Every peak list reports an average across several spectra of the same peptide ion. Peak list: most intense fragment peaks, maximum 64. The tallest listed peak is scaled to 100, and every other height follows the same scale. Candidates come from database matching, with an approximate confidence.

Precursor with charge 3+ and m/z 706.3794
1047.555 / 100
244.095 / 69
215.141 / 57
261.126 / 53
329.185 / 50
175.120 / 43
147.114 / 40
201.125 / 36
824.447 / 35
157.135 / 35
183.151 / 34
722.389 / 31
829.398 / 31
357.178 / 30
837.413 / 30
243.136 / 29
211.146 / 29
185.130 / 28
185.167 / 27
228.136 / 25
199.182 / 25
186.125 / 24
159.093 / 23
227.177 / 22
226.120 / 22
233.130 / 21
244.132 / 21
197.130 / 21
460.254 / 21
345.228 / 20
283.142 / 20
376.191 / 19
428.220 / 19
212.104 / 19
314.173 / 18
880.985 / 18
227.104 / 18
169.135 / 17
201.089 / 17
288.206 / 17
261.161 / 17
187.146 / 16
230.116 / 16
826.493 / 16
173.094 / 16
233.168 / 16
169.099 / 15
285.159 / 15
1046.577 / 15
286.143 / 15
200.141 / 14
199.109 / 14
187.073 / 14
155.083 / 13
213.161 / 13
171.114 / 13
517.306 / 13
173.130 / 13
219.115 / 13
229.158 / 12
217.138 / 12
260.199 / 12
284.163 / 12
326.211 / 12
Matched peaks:
y1: 175.120
y2: 288.206
y6: 722.389
y7: 837.413
y9: 1047.555
y15++: 824.447
y16++: 880.985
b3: 244.095
b4: 357.178
a4: 329.185
LNG internal: 285.159
GDI internal: 286.143
AEL internal: 314.173
ID: AGDIITSLNGKPLN[+0.9840]SFAELR
Chance of being right: 85%
Also possible: none found
PTMs: deamidation on N14
Elemental formula: C93H153N25O31
Share of listed intensity explained: 30%
Protein: Periplasmic pH-dependent serine endoprotease DegQ (degQ, P39099)
Residues: 310-329

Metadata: The material is from Escherichia coli. Fragmentation mode: HCD.